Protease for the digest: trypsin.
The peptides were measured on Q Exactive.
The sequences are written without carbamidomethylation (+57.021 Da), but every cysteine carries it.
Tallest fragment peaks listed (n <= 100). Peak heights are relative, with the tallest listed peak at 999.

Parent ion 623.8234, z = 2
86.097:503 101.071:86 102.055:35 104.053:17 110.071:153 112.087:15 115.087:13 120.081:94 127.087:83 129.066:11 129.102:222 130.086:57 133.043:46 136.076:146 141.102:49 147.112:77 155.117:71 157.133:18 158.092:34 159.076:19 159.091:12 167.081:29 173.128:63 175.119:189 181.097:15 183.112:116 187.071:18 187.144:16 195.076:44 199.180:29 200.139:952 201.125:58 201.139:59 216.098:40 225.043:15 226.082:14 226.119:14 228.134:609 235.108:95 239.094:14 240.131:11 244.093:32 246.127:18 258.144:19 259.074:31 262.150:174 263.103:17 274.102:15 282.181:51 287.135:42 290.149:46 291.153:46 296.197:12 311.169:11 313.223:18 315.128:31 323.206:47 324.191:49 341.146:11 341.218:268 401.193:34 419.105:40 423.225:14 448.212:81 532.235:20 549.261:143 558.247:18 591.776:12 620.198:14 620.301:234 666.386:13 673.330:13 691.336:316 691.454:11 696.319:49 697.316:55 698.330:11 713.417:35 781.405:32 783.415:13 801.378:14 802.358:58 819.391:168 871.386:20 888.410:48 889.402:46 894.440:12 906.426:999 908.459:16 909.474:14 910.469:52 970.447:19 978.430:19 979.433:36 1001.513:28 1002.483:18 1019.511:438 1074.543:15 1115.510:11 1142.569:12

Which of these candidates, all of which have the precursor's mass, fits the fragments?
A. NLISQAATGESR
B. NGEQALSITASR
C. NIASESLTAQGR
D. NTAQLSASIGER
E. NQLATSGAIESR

NLISQAATGESR (A). Matches among the b and y ions: 11 for A, 2 for B, 3 for C, 3 for D and 2 for E.

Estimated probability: 99%
Peak annotations:
- 86.097: imm(L/I)
- 101.071: imm(Q)
- 102.055: imm(E)
- 112.087: imm(R-NH3)
- 158.092: y1-NH3
- 159.076: internal-TG
- 173.128: internal-IS-CO
- 175.119: y1
- 183.112: internal-IS-H2O
- 187.071: internal-GE
- 200.139: a2
- 201.125: internal-IS
- 216.098: internal-SQ
- 228.134: b2
- 262.150: y2
- 274.102: internal-GES
- 287.135: internal-SQA
- 313.223: a3
- 323.206: b3-H2O
- 324.191: b3-NH3
- 341.218: b3
- 401.193: y8-H2O(2+)
- 448.212: y4
- 532.235: y5-NH3
- 549.261: y5
- 620.301: y6
- 673.330: y7-H2O
- 691.336: y7
- 801.378: y8-H2O
- 819.391: y8
- 888.410: y9-H2O
- 889.402: y9-NH3
- 906.426: y9
- 1002.483: y10-NH3
- 1019.511: y10